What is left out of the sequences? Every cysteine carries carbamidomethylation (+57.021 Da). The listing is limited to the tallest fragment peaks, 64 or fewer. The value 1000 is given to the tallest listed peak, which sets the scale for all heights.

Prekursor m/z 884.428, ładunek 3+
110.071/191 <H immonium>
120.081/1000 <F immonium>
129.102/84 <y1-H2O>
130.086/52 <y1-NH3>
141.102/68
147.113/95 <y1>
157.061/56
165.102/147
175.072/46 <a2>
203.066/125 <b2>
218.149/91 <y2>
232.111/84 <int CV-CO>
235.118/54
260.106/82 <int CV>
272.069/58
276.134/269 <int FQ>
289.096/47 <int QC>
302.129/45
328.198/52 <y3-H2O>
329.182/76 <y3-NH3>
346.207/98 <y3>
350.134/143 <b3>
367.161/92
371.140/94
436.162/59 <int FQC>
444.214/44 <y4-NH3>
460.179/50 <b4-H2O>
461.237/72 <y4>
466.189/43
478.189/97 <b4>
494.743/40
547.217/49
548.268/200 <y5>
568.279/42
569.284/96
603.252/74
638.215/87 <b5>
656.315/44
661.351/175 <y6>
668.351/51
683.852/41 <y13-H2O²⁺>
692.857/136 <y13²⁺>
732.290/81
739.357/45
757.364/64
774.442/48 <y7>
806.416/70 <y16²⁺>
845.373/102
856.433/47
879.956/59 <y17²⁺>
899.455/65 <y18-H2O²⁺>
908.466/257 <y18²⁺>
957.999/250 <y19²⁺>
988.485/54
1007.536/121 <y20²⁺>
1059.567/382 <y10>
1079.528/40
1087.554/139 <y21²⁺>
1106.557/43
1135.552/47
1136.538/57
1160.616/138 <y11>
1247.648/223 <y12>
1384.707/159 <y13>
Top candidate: SDFQCVVGFGGIHSTPSTILSDQAK, probability 99%
Mods: only the fixed ones; Protein: Kelch-like protein 22 (Klhl22, Q99JN2); Residues: 295-319; Species: Mus musculus; Observed mass: 2650.262 Da; Order not fixed by the main ion series: S1-D2, G10-I12, P16-T18

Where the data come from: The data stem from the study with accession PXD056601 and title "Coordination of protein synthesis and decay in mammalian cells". The biological material was derived from Mus musculus. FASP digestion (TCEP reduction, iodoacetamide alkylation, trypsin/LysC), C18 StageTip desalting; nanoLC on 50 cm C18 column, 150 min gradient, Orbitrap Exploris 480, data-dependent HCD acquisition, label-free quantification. The digest was prepared with trypsin. MS2 spectra: HCD, acquired on Orbitrap Exploris 480.